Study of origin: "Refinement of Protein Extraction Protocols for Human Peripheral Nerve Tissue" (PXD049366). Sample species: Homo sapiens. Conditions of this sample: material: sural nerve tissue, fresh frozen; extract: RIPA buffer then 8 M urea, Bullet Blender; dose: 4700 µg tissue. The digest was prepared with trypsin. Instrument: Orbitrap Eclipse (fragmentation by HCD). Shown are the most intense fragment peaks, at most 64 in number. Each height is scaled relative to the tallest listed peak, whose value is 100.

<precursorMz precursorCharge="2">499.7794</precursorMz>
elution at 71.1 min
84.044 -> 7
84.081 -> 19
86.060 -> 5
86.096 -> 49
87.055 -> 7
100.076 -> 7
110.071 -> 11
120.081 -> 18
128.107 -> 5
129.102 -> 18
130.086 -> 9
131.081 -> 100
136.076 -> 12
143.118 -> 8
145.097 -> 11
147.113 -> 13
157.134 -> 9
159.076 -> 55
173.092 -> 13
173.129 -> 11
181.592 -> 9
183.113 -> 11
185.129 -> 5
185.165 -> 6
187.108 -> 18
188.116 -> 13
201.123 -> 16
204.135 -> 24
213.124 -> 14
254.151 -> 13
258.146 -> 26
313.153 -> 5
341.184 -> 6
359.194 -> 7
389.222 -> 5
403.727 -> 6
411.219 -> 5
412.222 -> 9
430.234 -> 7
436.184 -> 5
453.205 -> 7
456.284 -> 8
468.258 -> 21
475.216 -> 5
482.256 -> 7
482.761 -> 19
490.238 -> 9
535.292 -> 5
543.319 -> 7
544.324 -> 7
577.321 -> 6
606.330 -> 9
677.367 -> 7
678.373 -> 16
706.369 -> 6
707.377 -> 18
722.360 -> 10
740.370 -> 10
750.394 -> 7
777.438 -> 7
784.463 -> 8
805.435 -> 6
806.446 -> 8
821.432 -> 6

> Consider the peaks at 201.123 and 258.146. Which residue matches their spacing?
The peaks are 57.023 apart, matching glycine (G) with residue mass 57.021.

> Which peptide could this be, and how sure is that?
{"TVGTPIASVPG": "secure"}

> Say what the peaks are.
imm L/I (86.096), y2 (173.092), a2 (173.129), b2-H2O (183.113), b2 (201.123), y3-H2O (254.151), b3 (258.146), b4-H2O (341.184), b4 (359.194), y5-H2O (412.222), y5 (430.234), y6 (543.319)